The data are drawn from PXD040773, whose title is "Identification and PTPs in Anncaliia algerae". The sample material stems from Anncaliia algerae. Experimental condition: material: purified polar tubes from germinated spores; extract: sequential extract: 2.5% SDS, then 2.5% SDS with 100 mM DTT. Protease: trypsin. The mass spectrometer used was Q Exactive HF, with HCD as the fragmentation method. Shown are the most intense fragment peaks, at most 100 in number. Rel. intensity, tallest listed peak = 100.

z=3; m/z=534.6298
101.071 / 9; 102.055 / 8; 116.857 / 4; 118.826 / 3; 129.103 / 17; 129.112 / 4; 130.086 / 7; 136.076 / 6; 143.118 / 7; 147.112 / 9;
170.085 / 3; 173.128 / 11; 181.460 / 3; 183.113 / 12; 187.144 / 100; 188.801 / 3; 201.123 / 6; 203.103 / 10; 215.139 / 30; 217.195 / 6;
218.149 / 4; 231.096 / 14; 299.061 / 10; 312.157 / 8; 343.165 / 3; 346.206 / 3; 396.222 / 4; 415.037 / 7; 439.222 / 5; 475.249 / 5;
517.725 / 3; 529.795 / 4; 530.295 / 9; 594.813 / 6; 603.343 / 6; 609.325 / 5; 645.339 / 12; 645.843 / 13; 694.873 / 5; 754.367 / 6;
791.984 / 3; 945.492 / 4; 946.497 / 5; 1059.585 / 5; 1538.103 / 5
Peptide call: TLVTELDNLKEQAK, probability 0.99
Molecular formula: C69H120N18O25; Calculated mass: 1600.8672 Da; Mass error: +0.2 ppm; Share of listed intensity explained: 57%; Cleavages seen: 8 of 13; Measured neutral mass: 1600.868 Da
Peak annotations:
a2: 187.144
b2: 215.139
y1-H2O: 129.103
TE internal: 231.096
TE-CO internal: 203.103
y1: 147.112
Imm-Q: 101.071
Imm-E: 102.055
y1-NH3: 130.086
y2-NH3: 201.123
y5: 603.343
y4: 475.249
y2: 218.149
y8: 945.492
y9^2: 529.795
y3: 346.206